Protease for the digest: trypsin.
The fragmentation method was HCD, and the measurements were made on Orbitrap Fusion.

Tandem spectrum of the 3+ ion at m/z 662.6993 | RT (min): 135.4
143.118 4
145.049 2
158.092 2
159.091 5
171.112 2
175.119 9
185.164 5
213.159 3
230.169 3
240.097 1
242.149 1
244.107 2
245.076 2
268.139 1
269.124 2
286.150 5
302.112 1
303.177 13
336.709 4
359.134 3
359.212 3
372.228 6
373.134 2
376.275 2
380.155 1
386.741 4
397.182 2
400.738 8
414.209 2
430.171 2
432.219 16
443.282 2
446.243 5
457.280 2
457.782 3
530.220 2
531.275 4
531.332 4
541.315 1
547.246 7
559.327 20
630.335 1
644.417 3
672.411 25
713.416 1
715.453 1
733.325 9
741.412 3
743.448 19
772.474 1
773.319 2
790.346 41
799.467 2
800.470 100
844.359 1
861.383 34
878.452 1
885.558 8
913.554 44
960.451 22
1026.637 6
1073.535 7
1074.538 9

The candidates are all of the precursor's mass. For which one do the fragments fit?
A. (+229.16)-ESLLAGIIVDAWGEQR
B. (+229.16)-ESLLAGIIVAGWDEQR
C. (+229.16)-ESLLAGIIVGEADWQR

Option B.

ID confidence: 99%
Labelled peaks: 143.118 = int(GI-CO); 158.092 = y1-NH3; 159.091 = immonium W; 171.112 = int(GI); 175.119 = y1; 185.164 = int(IV-CO); 213.159 = int(IV); 230.169 = tag ion; 242.149 = int(LAG); 244.107 = int(GW); 245.076 = int(DE); 286.150 = y2-NH3; 302.112 = int(WD); 303.177 = y2; 359.134 = int(GWD); 359.212 = b1; 373.134 = int(DEQ); 414.209 = y3-H2O; 430.171 = int(AGWD); 432.219 = y3; 446.243 = b2; 530.220 = y4-NH3; 531.332 = a3; 541.315 = b3-H2O; 547.246 = y4; 559.327 = b3; 644.417 = a4; 672.411 = b4; 715.453 = a5; 733.325 = y5; 743.448 = b5; 772.474 = a6; 773.319 = y6-NH3; 790.346 = y6; 800.470 = b6; 844.359 = y7-NH3; 861.383 = y7; 885.558 = a7; 913.554 = b7; 960.451 = y8; 1026.637 = b8; 1073.535 = y9; 1074.538 = y9 M+1